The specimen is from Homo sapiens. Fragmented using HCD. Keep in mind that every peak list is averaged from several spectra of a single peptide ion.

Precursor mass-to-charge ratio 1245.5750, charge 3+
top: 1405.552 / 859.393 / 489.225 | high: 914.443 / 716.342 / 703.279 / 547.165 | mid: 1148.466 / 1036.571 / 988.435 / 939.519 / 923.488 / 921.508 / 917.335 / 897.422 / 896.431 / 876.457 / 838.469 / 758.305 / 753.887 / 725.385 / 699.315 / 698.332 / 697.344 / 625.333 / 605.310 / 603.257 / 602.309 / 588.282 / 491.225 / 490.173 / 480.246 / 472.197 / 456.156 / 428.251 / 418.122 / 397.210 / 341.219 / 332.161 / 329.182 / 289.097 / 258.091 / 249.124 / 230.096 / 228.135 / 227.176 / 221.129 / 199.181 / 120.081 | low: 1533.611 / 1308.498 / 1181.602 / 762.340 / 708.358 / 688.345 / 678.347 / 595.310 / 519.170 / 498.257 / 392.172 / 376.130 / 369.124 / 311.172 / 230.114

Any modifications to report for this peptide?
Yes, it carries carbamidomethylation on C5, carbamidomethylation on C23, carbamidomethylation on C24, carbamidomethylation on C27 and carbamidomethylation on C32.

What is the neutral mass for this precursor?
Neutral mass = 3 × (m/z − 1.00728) = 3733.703 Da.

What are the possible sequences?
  LLNSC[Carbamidomethyl]QPTPGLETLNLTTFTQPC[Carbamidomethyl]C[Carbamidomethyl]EPC[Carbamidomethyl]LPRGC[Carbamidomethyl] | 99%

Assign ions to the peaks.
120.081 -> imm F; 199.181 -> a2; 221.129 -> internal TF-CO; 227.176 -> b2; 228.135 -> internal LN; 230.096 -> internal PC[Carbamidomethyl]-CO; 230.114 -> internal TQ; 249.124 -> internal TF; 258.091 -> internal PC[Carbamidomethyl]; 289.097 -> internal C[Carbamidomethyl]Q; 311.172 -> internal TLN-H2O; 329.182 -> internal TLN; 341.219 -> b3; 376.130 -> internal SC[Carbamidomethyl]Q; 392.172 -> y3; 397.210 -> internal PGLE; 418.122 -> internal PC[Carbamidomethyl]C[Carbamidomethyl]; 428.251 -> b4; 472.197 -> y4-NH3; 489.225 -> y4; 490.173 -> internal NSC[Carbamidomethyl]Q; 498.257 -> internal PGLET; 547.165 -> internal PC[Carbamidomethyl]C[Carbamidomethyl]E; 588.282 -> b5; 595.310 -> internal PTPGLE; 602.309 -> y5; 688.345 -> a6; 698.332 -> b6-H2O; 699.315 -> b6-NH3; 703.279 -> y11++; 716.342 -> b6; 758.305 -> y12-H2O++; 762.340 -> y6; 859.393 -> y7; 896.431 -> b8-H2O; 897.422 -> b8-NH3; 914.443 -> b8; 988.435 -> y8; 1148.466 -> y9; 1181.602 -> b11; 1308.498 -> y10; 1405.552 -> y11; 1533.611 -> y12

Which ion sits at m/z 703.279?
It is y11++ at m/z 703.279: the last 11 residues (PCCEPCLPRGC), charge 2+.

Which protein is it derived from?
Keratin-associated protein 3-2 (KRTAP3-2, Q9BYR7), residues 67 to 98 (shared; other genes: 1).

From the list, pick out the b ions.
b2, b3, b4, b5, b6, b8 and b11.

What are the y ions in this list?
y3, y4, y5, y6, y7, y8, y9, y10, y11 and y12.